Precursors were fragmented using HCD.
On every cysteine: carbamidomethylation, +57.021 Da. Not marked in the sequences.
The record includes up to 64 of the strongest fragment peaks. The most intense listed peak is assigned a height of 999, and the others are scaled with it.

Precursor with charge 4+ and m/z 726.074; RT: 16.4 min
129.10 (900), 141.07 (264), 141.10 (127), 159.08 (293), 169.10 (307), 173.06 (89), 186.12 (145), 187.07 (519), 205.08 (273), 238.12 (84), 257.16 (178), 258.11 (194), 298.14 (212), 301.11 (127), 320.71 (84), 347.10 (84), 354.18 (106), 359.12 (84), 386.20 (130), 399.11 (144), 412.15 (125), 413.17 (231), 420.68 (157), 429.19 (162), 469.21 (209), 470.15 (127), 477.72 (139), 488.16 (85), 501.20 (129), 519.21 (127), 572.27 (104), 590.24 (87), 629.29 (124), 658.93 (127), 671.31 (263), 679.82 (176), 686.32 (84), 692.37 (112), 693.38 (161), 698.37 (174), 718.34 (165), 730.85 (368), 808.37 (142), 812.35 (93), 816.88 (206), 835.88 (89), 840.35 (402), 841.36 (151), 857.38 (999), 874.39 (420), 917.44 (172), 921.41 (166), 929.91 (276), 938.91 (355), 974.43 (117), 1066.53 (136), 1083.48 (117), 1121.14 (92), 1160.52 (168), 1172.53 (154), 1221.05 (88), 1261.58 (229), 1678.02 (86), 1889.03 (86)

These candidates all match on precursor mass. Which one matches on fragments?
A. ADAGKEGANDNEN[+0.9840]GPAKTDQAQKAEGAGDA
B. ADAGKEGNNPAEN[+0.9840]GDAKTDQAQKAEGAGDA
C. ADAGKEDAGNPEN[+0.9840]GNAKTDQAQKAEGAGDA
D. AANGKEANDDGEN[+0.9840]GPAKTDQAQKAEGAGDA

ADAGKEGNNPAEN[+0.9840]GDAKTDQAQKAEGAGDA, choice B. The matched b and y ions number 13 for A, 19 for B, 11 for C and 9 for D.

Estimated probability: 99%
Peak identities: internal PA-CO = 141.10, a(2) = 159.08, internal PA = 169.10, internal N[+0.9840]G = 173.06, internal GK = 186.12, b(2) = 187.07, y(2) = 205.08, internal QK = 257.16, b(3) = 258.11, internal PAE = 298.14, internal EGN = 301.11, internal N[+0.9840]GDA = 359.12, internal AGKE = 386.20, internal PAEN[+0.9840] = 413.17, b(9)-NH3^2 = 420.68, b(9)^2 = 429.19, b(10)-NH3^2 = 469.21, b(10)^2 = 477.72, y(6)-H2O = 501.20, y(6) = 519.21, b(6) = 572.27, y(7) = 590.24, b(7) = 629.29, y(14)-H2O^2 = 686.32, y(8) = 718.34, y(15)^2 = 730.85, y(17)-NH3^2 = 808.37, b(17)-NH3^2 = 812.35, y(17)^2 = 816.88, b(9)-NH3 = 840.35, b(9) = 857.38, y(18)^2 = 874.39, y(10) = 917.44, y(19)-H2O^2 = 929.91, y(19)^2 = 938.91, y(20)^2 = 974.43, b(22)-H2O^2 = 1083.48, y(12) = 1160.52, y(25)-H2O^2 = 1221.05, y(13) = 1261.58